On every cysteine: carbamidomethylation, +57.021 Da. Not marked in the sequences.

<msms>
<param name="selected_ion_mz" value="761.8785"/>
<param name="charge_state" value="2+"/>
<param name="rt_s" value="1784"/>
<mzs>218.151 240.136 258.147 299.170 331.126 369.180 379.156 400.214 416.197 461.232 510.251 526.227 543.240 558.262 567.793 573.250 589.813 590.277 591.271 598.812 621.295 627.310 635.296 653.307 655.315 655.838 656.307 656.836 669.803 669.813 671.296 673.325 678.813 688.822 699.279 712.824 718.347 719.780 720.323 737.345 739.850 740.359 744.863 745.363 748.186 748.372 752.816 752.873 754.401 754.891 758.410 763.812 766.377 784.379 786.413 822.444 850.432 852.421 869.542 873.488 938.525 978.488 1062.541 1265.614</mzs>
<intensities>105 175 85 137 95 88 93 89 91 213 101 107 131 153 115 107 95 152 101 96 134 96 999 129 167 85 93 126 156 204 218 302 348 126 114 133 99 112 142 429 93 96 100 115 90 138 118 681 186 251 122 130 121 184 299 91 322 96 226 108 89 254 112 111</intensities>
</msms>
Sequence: KETWQIFENEAK
Confidence in the match: moderate, 80%
Lower-ranked matches: KETWQLFENEAK, very low, 15%
Peak annotations, assuming the first:
752.873: parent-H2O++
737.345: y6
850.432: y7
673.325: b5
786.413: b6
978.488: y8
461.232: y4
240.136: b2-H2O
655.315: b5-H2O
590.277: y5
720.323: y6-NH3
653.307: b10++
688.822: b11++
1062.541: b8
1265.614: y10
573.250: y5-NH3
218.151: y2
656.307: b5-NH3
369.180: y6++
258.147: b2

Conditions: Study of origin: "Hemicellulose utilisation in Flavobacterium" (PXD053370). Sample species: Flavobacterium sp. F52. Conditions of this sample: strain: DSM2064 (UW101); material: whole cells; medium: minimal A medium with xyloglucan. Digestion protease: trypsin. The data come from Orbitrap Fusion.